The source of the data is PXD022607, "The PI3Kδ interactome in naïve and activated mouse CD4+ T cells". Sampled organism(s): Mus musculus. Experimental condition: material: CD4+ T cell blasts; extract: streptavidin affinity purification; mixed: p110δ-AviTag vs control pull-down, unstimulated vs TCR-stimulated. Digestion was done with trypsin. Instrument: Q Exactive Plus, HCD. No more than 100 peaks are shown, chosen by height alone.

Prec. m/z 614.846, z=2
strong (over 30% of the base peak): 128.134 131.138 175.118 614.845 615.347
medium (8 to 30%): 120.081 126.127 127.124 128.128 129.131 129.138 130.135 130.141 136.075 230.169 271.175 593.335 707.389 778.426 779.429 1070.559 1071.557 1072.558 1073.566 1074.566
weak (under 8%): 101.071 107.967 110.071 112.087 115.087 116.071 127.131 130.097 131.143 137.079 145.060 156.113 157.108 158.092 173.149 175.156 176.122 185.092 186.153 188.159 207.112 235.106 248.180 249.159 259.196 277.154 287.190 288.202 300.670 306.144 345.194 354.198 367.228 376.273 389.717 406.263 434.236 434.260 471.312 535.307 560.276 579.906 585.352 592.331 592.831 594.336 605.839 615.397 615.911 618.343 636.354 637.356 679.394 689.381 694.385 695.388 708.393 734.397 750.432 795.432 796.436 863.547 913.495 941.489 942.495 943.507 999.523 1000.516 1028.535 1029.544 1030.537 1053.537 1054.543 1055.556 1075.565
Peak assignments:
175.118 y1
288.202 y2
593.335 y5
694.385 y6
795.432 y7
287.190 b1
434.260 b2
535.307 b3
636.354 b4
707.389 b5
778.426 b6
941.489 b7
157.108 y1-H2O
158.092 y1-NH3
271.175 y2-NH3
434.236 y3-NH3
618.343 b4-H2O
689.381 b5-H2O
259.196 a1
406.263 a2
679.394 a5
750.432 a6
913.495 a7
605.839 p-H2O²⁺
614.845 p²⁺
207.112 AY-CO internal
235.106 AY internal
249.159 YL-CO internal
277.154 YL internal
306.144 AAY internal
112.087 immonium R-NH3
120.081 immonium F
136.075 immonium Y
230.169 cleaved tag
126.127 tag reporter
127.124 tag reporter
127.131 tag reporter
128.128 tag reporter
128.134 tag reporter
129.131 tag reporter
129.138 tag reporter
130.135 tag reporter
130.141 tag reporter
131.138 tag reporter
131.143 tag reporter
137.079 immonium Y 13C
176.122 y1 13C
594.336 y5 13C
615.347 p²⁺ 13C
637.356 b4 13C
695.388 y6 13C
708.393 b5 13C
779.429 b6 13C
796.436 y7 13C
942.495 b7 13C
Candidate peptides:
* [+229.1629]-GFTTAAYLR: 0.99
Modifications: a TMT 6/10/11-plex tag on the N-terminus
Matched intensity: 82%
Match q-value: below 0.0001
Neutral mass: 1227.677 Da
Stretches of unproven order: none